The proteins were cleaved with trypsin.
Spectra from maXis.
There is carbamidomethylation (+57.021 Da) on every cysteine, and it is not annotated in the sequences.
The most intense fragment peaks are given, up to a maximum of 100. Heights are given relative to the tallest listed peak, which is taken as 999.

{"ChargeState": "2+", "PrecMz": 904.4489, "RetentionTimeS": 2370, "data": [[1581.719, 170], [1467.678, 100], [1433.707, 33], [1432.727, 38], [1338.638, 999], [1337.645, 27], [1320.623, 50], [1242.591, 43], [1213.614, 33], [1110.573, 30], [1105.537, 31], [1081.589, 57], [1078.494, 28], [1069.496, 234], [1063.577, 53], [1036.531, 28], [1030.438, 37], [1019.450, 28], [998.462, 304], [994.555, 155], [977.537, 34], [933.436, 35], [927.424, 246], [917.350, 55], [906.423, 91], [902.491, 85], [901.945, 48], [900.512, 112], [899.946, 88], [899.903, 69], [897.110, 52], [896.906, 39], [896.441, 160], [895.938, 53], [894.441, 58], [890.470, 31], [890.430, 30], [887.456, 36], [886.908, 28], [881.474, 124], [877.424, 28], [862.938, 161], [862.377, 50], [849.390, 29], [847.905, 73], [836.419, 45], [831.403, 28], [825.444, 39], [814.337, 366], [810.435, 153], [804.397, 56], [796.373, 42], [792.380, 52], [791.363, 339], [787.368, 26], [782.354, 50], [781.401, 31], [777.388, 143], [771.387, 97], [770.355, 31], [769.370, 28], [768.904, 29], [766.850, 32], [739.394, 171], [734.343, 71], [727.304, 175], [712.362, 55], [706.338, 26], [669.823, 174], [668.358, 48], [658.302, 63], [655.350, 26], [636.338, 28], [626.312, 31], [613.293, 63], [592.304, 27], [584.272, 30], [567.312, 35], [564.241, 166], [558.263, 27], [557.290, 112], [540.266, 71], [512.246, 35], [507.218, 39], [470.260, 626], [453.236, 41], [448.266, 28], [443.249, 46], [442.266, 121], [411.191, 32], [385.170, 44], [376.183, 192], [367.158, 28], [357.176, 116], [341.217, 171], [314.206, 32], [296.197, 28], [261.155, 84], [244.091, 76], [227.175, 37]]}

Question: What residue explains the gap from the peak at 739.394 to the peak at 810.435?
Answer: Observed 71.041, residue mass 71.037, matched to alanine (A).

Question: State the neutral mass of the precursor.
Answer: A neutral mass of 1806.883 Da follows from (m/z − 1.00728) × 2.

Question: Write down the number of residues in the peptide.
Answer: Peptide length = 17 residues.

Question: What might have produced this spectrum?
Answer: IINEPTAAALSYGMN[+0.9840]NK (probable, 90%); or IINEPTAAALSYGMNN[+0.9840]K (unlikely, 5%)
The fragments leave the site open.

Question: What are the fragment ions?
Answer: 227.175 [b2], 244.091 [internal NE], 261.155 [y2], 341.217 [b3], 357.176 [internal INE], 376.183 [y3], 442.266 [a4], 453.236 [b4-NH3], 470.260 [b4], 507.218 [y4], 564.241 [y5], 567.312 [b5], 668.358 [b6], 669.823 [y13^2], 727.304 [y6], 734.343 [y14^2], 739.394 [b7], 782.354 [y15-H2O^2], 791.363 [y15^2], 810.435 [b8], 814.337 [y7], 847.905 [y16^2], 881.474 [b9], 895.938 [precursor-NH3^2], 927.424 [y8], 977.537 [b10-NH3], 994.555 [b10], 998.462 [y9], 1063.577 [b11-H2O], 1069.496 [y10], 1081.589 [b11], 1320.623 [y13-H2O], 1338.638 [y13], 1467.678 [y14], 1581.719 [y15]